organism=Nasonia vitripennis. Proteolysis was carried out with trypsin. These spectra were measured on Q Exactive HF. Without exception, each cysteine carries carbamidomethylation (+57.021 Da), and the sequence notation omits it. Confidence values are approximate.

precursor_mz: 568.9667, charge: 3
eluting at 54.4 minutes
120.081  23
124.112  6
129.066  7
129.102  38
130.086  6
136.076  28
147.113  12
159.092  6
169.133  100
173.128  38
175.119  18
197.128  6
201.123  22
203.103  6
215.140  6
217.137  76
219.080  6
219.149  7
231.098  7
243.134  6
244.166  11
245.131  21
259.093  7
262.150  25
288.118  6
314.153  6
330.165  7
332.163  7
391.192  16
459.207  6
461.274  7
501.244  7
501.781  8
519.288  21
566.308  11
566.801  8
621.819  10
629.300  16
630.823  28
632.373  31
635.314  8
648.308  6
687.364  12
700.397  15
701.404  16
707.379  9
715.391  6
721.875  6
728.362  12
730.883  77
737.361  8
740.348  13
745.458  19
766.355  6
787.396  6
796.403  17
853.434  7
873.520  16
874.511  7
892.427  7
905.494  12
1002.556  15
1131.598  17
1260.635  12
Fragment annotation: [(175.12, "y1"), (262.15, "y2"), (391.19, "y3"), (519.29, "y4"), (632.37, "y5"), (745.46, "y6"), (873.52, "y7"), (1002.56, "y8"), (501.78, "y8²⁺"), (1131.60, "y9"), (566.31, "y9²⁺"), (1260.64, "y10"), (630.82, "y10²⁺"), (687.36, "y11²⁺"), (730.88, "y12²⁺"), (796.40, "y13²⁺"), (245.13, "b2"), (332.16, "b3"), (621.82, "y10-H2O²⁺"), (721.88, "y12-H2O²⁺"), (787.40, "y13-H2O²⁺"), (314.15, "b3-H2O"), (217.14, "a2"), (173.13, "internal-SL-CO"), (201.12, "internal-SL"), (215.14, "internal-LE-CO"), (219.08, "internal-MS"), (231.10, "internal-EE-CO"), (243.13, "internal-LE"), (259.09, "internal-EE"), (330.17, "internal-SLE"), (459.21, "internal-SLEE")]
Candidate: LMSLEEEQILKESR
Estimated probability: 99%
Other contenders: none in contention
Formula: C72H125N19O26S | Monoisotopic mass: 1703.8764 Da | Cleavages seen: 13 of 13 | Order not shown by the fragments: none